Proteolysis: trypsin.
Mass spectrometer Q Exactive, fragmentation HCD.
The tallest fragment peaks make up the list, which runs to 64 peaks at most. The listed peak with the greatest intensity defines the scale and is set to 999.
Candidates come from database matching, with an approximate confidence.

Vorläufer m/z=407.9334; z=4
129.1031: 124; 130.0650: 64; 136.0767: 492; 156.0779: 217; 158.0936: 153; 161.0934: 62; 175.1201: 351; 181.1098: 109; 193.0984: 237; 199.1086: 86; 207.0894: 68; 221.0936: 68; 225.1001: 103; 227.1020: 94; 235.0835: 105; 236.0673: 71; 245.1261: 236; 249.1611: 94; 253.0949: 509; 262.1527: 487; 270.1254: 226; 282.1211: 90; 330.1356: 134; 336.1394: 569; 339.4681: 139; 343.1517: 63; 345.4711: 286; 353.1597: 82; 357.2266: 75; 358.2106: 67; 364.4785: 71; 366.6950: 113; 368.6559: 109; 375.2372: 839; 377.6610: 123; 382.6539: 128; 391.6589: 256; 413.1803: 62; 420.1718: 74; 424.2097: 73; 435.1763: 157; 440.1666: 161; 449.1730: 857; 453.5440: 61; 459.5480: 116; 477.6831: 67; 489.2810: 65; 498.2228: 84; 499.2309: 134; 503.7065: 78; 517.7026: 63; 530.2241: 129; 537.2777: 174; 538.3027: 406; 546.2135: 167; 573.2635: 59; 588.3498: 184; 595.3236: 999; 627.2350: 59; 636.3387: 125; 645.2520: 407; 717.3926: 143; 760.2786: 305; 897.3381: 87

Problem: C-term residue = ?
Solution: R, arginine.

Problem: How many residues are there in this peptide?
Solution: Length: 13 residues.

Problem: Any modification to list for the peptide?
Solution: Yes, it carries deamidation on N2 and deamidation on Q5.

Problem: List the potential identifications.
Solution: HN(deam)ERQ(deam)DDHGYISR (90%)

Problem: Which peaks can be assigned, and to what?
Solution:
595.3236  y5+
449.1730  b7++
375.2372  y3+
253.0949  b2+
136.0767  Imm-Y
262.1527  y2+
538.3027  y4+
175.1201  y1+
345.4711  b8+++
391.6589  b6++
193.0984  internal GY-CO
245.1261  y2-NH3+
546.2135  b9++
440.1666  b7-H2O++
158.0936  y1-NH3+
530.2241  internal N(deam)ERQ(deam)
382.6539  b6-H2O++
459.5480  y11+++
366.6950  y6++
235.0835  b2-H2O+
225.1001  a2+
897.3381  b7+
357.2266  y3-H2O+
424.2097  y7++
236.0673  b2-NH3+
364.4785  b9+++
221.0936  internal GY
358.2106  y3-NH3+
517.7026  b8++